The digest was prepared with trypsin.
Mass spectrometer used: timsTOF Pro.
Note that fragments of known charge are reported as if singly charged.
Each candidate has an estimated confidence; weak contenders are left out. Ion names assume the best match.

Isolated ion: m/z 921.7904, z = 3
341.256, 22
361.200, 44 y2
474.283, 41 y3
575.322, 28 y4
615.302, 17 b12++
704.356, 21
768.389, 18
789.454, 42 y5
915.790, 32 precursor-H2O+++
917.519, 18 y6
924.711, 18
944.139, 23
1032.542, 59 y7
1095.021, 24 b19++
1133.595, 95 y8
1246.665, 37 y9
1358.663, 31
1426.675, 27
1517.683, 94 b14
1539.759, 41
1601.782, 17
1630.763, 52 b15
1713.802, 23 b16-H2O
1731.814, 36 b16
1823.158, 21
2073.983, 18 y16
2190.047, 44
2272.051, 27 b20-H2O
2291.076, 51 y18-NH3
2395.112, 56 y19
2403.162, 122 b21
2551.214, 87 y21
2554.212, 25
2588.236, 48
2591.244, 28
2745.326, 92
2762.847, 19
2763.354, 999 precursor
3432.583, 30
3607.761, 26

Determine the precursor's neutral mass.
From (m/z − 1.00728) × 3 we get 2762.349 Da.

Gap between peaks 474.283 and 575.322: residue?
The match is threonine (T): gap 101.039, residue mass 101.048.

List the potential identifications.
VIGVSSFHAMAEQC(+57.02)ITDQK(+86.04)TLWR 90%

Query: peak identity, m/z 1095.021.
The signal at m/z 1095.021 is annotated b19++: the first 19 residues (VIGVSSFHAMAEQCITDQK), charge 2+.